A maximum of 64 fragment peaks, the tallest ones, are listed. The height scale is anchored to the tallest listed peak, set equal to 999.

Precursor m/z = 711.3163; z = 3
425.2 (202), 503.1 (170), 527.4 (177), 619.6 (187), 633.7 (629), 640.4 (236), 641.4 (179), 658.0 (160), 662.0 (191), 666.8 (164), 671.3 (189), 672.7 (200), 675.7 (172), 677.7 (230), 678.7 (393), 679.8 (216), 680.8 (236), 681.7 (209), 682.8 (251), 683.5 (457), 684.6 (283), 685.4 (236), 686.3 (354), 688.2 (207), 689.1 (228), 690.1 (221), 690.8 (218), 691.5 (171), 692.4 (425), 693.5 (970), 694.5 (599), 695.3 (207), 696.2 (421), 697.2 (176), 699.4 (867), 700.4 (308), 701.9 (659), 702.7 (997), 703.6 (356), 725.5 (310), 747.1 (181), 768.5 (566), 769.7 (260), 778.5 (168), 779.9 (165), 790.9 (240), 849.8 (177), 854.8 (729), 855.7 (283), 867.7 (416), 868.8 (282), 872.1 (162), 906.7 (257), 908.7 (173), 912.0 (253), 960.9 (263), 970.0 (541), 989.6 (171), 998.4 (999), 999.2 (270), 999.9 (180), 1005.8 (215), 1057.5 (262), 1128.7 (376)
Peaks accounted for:
m/z 527.4: y5
m/z 640.4: y6
m/z 768.5: y7
m/z 867.7: y8
m/z 854.8: y18^2
m/z 912.0: y19^2
m/z 998.4: y21^2
m/z 425.2: b4
m/z 725.5: b8
m/z 1057.5: b12
m/z 1128.7: b13
m/z 747.1: b16^2
m/z 872.1: b18^2
m/z 769.7: y7 isotope
m/z 868.8: y8 isotope
Peptide: HGDDGAGDGGSMAHVQLHTGGR, probability 99%
Mods: none
Elemental formula: C84H130N32O32S
Theoretical neutral mass: 2130.9250 Da
Matched intensity: 26%
Bonds covered: 11 of 21
From protein: NADP-dependent oxidoreductase domain-containing protein (SELMODRAFT_441624, D8RLG7)
Protein positions: 3-24
Organism: Selaginella moellendorffii
Neutral mass: 2130.927 Da
Cleavage: one end was not made by the enzyme
Order not fixed by the main ion series: G2-D3, G5-D8, G9-M12, T19-R22

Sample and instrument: Species sampled: Selaginella moellendorffii. Conditions of this sample: run type: fraction series; material: green tissue; extract: native protein extract, size exclusion chromatography; fraction: SEC fraction 26. The digest was prepared with trypsin. MS instrument: Orbitrap Fusion Lumos. Low-resolution MS/MS; allow 0.5 m/z on fragment masses.